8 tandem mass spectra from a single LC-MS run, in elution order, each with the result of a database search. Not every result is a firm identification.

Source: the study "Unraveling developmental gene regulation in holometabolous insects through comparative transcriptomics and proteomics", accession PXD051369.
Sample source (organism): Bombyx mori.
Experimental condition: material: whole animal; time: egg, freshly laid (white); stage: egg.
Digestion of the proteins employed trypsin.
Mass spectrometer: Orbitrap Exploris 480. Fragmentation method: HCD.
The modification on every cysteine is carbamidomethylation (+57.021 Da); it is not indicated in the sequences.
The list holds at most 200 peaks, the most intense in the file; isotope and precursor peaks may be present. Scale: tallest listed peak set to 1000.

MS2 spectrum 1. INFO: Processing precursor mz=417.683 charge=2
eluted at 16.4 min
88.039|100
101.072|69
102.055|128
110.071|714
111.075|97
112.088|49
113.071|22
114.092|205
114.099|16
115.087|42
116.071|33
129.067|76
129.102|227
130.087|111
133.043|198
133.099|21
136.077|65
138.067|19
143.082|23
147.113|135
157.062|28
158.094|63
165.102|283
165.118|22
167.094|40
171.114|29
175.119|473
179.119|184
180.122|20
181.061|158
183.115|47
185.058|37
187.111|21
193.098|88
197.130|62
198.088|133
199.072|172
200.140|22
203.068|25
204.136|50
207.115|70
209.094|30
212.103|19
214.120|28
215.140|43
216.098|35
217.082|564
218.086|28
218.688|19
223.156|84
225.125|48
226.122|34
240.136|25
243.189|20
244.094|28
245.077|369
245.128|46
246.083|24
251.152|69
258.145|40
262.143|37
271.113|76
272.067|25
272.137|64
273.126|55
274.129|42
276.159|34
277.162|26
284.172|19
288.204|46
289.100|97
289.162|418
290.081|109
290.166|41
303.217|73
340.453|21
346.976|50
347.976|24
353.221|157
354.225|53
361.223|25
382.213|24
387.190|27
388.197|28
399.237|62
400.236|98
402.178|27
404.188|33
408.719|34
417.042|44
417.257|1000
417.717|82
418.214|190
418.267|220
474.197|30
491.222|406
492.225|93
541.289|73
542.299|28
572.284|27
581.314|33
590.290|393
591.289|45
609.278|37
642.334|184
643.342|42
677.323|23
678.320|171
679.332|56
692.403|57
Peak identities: 175.12 is y1 +R, 289.16 is y2 +N, 404.19 is y3 +D, 491.22 is y4 +S, 590.29 is y5 +V, 245.08 is b2 +DE, 158.09 is y1-NH3, 272.14 is y2-NH3, 474.20 is y4-NH3, 572.28 is y5-H2O, 88.04 is a1, 217.08 is a2, 102.06 is immonium E, 112.09 is immonium R-NH3, 218.09 is a2 M+1, 246.08 is b2 M+1, 290.17 is y2 M+1, 492.23 is y4 M+1, 591.29 is y5 M+1
Candidate peptides:
* DEVSDNR	fair, 80%
* another sequence or form	speculative, 20%

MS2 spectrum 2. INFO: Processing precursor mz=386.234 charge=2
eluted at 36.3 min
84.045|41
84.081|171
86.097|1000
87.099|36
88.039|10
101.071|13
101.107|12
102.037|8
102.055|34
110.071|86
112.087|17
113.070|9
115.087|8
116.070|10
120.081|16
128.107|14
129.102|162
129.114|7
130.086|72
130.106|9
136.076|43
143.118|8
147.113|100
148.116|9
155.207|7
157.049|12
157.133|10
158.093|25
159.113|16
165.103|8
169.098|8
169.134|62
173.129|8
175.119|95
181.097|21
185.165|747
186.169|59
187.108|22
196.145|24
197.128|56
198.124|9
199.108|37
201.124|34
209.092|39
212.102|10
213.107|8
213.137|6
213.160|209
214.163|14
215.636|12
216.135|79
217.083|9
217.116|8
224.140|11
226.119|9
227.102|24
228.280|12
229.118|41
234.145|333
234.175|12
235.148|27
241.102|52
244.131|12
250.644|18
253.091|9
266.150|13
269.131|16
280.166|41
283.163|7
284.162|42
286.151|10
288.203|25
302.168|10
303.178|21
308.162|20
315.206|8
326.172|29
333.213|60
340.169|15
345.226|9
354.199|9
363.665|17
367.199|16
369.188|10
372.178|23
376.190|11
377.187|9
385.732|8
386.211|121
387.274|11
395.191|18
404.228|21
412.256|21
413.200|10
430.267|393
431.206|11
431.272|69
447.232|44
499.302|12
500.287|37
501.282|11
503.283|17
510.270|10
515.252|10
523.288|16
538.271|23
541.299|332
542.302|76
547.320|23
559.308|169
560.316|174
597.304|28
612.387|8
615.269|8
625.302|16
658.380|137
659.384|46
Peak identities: 147.11 is y1 +K, 234.15 is y2 +S, 333.21 is y3 +V, 430.27 is y4 +P, 215.64 is y4(2+), 559.31 is y5 +E, 658.38 is y6 +V, 213.16 is b2 +LV, 129.10 is y1-H2O, 130.09 is y1-NH3, 216.14 is y2-H2O, 217.12 is y2-NH3, 315.21 is y3-H2O, 412.26 is y4-H2O, 541.30 is y5-H2O, 185.17 is a2, 159.11 is internal-VS-CO, 169.10 is internal-VS-H2O, 169.13 is internal-PV-CO, 187.11 is internal-VS, 197.13 is internal-PV, 199.11 is internal-EP-CO, 201.12 is internal-VE-CO, 209.09 is internal-EP-H2O, 227.10 is internal-EP, 229.12 is internal-VE, 266.15 is internal-PVS-H2O, 284.16 is internal-PVS, 308.16 is internal-VEP-H2O, 326.17 is internal-VEP, 84.05 is immonium E-H2O, 84.08 is immonium K-NH3, 86.10 is immonium L/I, 101.11 is immonium K, 102.06 is immonium E, 87.10 is immonium L/I M+1, 130.11 is y1-H2O M+1, 148.12 is y1 M+1, 186.17 is a2 M+1, 214.16 is b2 M+1, 235.15 is y2 M+1, 431.27 is y4 M+1, 542.30 is y5-H2O M+1, 659.38 is y6 M+1
Candidate peptides:
* LVEPVSK	good, 95%
Matched intensity: 76%
Order not shown by the fragments: none

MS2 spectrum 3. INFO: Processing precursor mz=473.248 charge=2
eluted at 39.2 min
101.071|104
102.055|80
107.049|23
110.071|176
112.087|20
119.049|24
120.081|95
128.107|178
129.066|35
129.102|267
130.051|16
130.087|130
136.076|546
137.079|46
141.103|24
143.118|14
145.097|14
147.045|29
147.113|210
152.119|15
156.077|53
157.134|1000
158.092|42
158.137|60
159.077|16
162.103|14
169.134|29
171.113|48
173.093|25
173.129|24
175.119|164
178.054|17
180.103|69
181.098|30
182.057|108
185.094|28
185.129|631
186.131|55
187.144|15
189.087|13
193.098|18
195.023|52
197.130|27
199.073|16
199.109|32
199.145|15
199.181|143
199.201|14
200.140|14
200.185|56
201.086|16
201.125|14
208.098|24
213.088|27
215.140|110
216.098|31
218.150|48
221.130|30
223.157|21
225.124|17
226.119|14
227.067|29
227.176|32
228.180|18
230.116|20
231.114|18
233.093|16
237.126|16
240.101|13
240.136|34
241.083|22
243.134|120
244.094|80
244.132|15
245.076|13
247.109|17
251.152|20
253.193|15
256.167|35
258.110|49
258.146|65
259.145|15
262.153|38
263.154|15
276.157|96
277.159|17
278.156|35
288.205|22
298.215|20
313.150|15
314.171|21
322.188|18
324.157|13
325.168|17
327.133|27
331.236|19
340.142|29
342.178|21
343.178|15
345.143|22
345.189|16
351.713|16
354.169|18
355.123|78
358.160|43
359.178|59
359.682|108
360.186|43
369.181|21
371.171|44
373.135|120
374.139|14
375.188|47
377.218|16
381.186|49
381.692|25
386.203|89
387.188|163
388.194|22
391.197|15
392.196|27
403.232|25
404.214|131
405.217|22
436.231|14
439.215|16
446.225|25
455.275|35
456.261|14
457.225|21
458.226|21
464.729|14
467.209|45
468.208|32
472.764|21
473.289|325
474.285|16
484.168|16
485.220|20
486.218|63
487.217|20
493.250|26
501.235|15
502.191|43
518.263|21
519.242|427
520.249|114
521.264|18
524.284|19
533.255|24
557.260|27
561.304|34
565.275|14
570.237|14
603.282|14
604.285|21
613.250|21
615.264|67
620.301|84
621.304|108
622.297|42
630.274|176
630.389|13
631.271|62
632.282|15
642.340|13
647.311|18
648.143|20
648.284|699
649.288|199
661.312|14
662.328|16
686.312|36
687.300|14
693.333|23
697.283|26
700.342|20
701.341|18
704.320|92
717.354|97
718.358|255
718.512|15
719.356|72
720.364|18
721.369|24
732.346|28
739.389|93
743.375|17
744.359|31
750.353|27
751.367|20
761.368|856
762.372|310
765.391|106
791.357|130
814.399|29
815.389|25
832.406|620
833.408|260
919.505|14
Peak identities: 147.11 is y1 +K, 276.16 is y2 +E, 404.21 is y3 +Q, 519.24 is y4 +D, 648.28 is y5 +E, 761.37 is y6 +I, 381.19 is y6(2+), 832.41 is y7 +A, 185.13 is b2 +LA, 298.22 is b3 +I, 129.10 is y1-H2O, 130.09 is y1-NH3, 258.15 is y2-H2O, 386.20 is y3-H2O, 387.19 is y3-NH3, 501.24 is y4-H2O, 630.27 is y5-H2O, 814.40 is y7-H2O, 157.13 is a2, 215.14 is internal-IE-CO, 216.10 is internal-DQ-CO, 225.12 is internal-IE-H2O, 227.07 is internal-ED-H2O, 230.12 is internal-QE-CO, 243.13 is internal-IE, 244.09 is internal-DQ, 245.08 is internal-ED, 258.11 is internal-QE, 314.17 is internal-AIE, 355.12 is internal-EDQ-H2O, 358.16 is internal-IED, 373.14 is internal-EDQ, 486.22 is internal-IEDQ, 101.07 is immonium Q, 102.06 is immonium E, 158.14 is a2 M+1, 186.13 is b2 M+1, 277.16 is y2 M+1, 374.14 is internal-EDQ M+1, 388.19 is y3-NH3 M+1, 405.22 is y3 M+1, 487.22 is internal-IEDQ M+1, 520.25 is y4 M+1, 649.29 is y5 M+1, 762.37 is y6 M+1, 833.41 is y7 M+1
Candidate peptides:
* LAIEDQEK	firm, 99%
Matched intensity: 56%
Order not shown by the fragments: none

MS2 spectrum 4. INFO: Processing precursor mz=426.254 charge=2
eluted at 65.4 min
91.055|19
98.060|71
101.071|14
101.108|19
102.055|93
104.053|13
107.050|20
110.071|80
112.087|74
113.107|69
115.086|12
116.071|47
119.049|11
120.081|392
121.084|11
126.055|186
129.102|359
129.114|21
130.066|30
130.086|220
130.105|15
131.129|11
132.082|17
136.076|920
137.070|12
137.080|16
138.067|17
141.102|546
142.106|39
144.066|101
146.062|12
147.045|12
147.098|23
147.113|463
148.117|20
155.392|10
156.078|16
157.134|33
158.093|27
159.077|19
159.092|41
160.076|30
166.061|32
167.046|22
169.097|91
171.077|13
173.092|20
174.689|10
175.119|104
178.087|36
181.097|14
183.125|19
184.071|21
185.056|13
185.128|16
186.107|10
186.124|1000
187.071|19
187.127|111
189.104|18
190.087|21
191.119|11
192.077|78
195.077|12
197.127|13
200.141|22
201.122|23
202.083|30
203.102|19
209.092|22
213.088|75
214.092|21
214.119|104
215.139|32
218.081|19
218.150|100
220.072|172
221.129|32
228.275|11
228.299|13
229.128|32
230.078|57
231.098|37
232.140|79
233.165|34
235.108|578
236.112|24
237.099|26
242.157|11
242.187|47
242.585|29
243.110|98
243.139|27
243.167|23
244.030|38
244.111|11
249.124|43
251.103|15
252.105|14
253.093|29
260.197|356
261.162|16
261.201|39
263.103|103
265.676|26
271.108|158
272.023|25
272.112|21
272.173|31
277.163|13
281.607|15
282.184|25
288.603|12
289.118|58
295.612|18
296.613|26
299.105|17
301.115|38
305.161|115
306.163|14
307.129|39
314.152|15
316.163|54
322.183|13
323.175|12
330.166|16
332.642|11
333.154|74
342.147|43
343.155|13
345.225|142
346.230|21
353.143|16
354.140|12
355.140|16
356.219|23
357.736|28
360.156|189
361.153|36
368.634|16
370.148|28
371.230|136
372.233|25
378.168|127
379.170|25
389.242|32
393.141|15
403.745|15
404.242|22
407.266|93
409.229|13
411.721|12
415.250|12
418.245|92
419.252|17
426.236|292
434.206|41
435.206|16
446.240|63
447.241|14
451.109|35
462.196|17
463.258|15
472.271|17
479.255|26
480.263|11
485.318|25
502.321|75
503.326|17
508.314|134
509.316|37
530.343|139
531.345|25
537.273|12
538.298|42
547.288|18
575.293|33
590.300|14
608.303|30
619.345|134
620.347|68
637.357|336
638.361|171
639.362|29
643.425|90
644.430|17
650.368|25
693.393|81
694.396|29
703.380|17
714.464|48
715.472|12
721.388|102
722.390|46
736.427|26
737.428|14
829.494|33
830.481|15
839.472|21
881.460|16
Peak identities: none made
Candidate peptides: no reliable match

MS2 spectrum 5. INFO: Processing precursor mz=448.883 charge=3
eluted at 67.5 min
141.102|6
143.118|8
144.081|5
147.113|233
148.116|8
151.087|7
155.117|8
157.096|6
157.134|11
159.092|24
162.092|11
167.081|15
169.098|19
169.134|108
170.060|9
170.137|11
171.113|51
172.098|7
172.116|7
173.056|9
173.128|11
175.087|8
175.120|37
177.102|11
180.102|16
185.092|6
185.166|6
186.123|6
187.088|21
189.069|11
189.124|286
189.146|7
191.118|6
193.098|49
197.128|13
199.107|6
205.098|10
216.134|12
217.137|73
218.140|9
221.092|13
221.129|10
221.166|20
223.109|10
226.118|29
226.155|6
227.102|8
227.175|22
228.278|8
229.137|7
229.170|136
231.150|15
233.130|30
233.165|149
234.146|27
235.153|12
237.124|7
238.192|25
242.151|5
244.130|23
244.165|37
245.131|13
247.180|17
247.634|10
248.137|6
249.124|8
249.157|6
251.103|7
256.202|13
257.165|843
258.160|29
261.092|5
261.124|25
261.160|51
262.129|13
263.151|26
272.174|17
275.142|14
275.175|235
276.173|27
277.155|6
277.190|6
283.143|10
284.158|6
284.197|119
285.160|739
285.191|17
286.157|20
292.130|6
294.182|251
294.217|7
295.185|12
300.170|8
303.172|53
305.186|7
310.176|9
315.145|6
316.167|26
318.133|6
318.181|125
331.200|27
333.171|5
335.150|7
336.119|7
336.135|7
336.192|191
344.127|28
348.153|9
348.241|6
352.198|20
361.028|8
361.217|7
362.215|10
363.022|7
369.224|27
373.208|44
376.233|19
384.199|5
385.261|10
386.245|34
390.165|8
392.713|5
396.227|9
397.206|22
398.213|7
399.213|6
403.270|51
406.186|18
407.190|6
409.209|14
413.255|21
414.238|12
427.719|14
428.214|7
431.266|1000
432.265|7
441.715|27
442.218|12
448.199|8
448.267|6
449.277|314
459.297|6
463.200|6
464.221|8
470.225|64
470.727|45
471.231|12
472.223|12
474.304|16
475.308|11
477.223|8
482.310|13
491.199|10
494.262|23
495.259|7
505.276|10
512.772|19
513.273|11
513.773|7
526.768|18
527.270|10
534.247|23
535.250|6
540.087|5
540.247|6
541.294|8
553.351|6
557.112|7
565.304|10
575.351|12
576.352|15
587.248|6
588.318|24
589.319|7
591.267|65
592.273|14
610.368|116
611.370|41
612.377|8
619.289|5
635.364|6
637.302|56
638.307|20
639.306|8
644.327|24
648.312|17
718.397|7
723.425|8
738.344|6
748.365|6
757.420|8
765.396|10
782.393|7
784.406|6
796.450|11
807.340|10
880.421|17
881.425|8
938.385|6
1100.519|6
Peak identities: 147.11 is y1 +K, 294.18 is y2 +F, 409.21 is y3 +D, 540.25 is y4 +M, 637.30 is y5 +P, 765.40 is y6 +K, 880.42 is y7 +D, 1100.52 is y9 +GY, 276.17 is y2-H2O, 277.16 is y2-NH3, 619.29 is y5-H2O, 748.37 is y6-NH3, 217.14 is a2, 148.12 is y1 M+1, 218.14 is a2 M+1, 295.19 is y2 M+1, 638.31 is y5 M+1, 639.31 is y5 M+2, 881.43 is y7 M+1
Candidate peptides:
* IMGYDKPMDFK	fair, 80%
* another sequence or form	speculative, 20%
Likely co-fragmented peptide: VWGALPPR, charge 2, m/z 448.26; its peaks: 175.12 is y1, 272.17 is y2, 286.16 is b2, 369.22 is y3, 482.31 is y4, 610.37 is y6, 796.45 is y7

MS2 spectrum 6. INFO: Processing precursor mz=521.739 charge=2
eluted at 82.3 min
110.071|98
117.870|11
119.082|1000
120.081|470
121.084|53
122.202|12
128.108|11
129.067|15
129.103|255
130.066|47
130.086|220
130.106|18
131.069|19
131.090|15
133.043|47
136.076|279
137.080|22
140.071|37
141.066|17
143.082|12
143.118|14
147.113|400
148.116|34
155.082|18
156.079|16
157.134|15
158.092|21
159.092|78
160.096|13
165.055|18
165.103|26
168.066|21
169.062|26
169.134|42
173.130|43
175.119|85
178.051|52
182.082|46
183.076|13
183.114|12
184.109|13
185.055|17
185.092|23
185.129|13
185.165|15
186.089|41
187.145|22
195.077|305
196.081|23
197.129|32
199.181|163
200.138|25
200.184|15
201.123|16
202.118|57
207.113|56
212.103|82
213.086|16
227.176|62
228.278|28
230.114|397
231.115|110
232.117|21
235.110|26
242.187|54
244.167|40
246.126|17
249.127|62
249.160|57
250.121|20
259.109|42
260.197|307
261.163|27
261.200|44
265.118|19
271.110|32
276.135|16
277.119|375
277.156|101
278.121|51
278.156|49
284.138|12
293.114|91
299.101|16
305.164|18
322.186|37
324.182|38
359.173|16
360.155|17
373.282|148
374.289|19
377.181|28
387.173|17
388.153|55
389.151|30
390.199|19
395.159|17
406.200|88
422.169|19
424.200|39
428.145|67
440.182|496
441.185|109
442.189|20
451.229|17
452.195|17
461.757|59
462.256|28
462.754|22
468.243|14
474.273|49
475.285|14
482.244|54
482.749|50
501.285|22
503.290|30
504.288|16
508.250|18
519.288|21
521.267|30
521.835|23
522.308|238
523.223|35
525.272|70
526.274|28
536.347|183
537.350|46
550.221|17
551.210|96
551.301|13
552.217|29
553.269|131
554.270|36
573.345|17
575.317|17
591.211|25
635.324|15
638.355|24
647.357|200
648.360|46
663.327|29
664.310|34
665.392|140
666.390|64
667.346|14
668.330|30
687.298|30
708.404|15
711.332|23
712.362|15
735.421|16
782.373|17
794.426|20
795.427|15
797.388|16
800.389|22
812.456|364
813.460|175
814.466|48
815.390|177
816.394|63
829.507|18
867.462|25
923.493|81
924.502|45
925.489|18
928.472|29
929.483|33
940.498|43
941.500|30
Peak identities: none made
Candidate peptides: unassigned
Some peaks fit a peptide that may have been co-isolated: TQFEYLLK, charge 2, m/z 521.29; its peaks: 147.11 is y1, 230.11 is b2, 260.20 is y2, 373.28 is y3, 377.18 is b3, 536.35 is y4, 782.37 is b6, 812.46 is y6

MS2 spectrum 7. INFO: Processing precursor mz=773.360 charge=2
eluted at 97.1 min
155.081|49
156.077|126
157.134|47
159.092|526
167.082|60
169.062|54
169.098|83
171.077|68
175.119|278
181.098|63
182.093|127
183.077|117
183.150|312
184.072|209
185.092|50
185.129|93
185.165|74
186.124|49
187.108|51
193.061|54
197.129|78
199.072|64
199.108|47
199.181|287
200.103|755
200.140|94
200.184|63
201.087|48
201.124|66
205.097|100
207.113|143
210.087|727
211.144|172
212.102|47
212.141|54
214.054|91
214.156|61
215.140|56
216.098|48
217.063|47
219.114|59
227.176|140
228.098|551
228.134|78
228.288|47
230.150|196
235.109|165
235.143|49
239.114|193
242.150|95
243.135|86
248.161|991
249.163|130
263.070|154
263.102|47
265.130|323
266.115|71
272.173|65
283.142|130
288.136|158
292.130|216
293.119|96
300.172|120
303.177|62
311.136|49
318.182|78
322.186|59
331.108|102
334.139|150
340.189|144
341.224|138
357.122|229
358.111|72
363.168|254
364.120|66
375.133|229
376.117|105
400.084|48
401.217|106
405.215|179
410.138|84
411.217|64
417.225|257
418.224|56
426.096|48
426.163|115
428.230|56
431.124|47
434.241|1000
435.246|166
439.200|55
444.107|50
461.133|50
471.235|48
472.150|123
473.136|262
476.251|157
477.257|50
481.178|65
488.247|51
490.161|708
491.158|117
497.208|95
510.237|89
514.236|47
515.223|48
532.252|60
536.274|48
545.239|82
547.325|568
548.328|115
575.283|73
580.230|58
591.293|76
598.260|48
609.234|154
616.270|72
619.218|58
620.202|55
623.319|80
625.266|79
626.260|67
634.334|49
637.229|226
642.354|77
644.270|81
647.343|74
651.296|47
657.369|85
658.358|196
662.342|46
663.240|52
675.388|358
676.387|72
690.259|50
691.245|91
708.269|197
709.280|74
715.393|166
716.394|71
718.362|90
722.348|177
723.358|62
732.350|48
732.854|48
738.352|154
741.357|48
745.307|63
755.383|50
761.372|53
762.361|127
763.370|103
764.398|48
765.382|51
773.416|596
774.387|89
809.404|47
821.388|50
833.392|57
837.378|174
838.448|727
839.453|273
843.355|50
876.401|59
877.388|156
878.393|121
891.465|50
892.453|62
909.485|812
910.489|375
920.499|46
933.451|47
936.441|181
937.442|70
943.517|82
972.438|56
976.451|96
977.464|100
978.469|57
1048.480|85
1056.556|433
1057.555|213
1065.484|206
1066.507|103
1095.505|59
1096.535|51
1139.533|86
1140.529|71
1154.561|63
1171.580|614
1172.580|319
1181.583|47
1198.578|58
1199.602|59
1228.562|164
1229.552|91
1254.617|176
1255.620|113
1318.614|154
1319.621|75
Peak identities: 175.12 is y1 +R, 401.22 is y3 +PE, 488.25 is y4 +S, 575.28 is y5 +S, 722.35 is y6 +F, 837.38 is y7 +D, 936.44 is y8 +V, 1065.48 is y9 +E, 1228.56 is y10 +Y, 205.10 is b2 +FG, 318.18 is b3 +L, 1048.48 is y9-NH3, 300.17 is b3-H2O, 723.36 is y6 M+1, 937.44 is y8 M+1
Candidate peptides:
* FGLYEVDFSSPER	good, 90%
Matched intensity: 7%
Order not shown by the fragments: F1-G2, P11-E12

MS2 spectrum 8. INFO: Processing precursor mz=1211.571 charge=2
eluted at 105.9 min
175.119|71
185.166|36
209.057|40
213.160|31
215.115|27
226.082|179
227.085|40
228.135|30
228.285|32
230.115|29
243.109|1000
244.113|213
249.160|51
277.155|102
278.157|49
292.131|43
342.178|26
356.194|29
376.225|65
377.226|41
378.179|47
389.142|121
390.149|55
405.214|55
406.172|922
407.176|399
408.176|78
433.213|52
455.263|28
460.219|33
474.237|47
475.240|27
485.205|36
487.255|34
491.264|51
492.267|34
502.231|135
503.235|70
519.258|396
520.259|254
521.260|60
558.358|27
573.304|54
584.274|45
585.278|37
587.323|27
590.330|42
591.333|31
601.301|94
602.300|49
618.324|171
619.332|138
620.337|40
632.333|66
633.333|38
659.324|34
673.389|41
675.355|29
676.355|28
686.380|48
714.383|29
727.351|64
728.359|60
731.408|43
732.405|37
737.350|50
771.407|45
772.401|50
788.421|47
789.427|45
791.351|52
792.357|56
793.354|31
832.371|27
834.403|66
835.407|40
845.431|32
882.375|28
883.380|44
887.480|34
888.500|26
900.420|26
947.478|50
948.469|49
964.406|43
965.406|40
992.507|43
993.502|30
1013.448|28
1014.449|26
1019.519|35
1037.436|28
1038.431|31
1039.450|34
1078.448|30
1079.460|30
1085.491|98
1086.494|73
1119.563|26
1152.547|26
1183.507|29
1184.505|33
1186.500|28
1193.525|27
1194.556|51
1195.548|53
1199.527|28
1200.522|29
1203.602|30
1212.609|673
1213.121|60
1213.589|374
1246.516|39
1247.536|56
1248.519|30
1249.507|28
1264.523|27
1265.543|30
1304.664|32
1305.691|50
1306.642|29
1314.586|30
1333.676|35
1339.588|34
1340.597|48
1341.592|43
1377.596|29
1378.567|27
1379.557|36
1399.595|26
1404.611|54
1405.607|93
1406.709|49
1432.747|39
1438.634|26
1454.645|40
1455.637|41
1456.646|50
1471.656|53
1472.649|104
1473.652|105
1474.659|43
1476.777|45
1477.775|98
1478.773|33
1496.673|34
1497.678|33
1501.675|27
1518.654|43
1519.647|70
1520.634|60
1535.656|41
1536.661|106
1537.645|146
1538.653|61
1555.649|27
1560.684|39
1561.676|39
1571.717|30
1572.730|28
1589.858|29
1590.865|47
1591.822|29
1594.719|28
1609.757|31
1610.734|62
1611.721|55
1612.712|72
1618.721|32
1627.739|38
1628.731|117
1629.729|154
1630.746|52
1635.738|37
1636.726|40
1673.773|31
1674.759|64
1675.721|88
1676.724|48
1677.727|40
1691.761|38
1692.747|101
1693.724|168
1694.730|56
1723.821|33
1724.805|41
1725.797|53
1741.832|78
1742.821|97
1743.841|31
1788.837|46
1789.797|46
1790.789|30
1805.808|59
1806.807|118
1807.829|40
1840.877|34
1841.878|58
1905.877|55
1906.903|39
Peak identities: none made
Candidate peptides: unassigned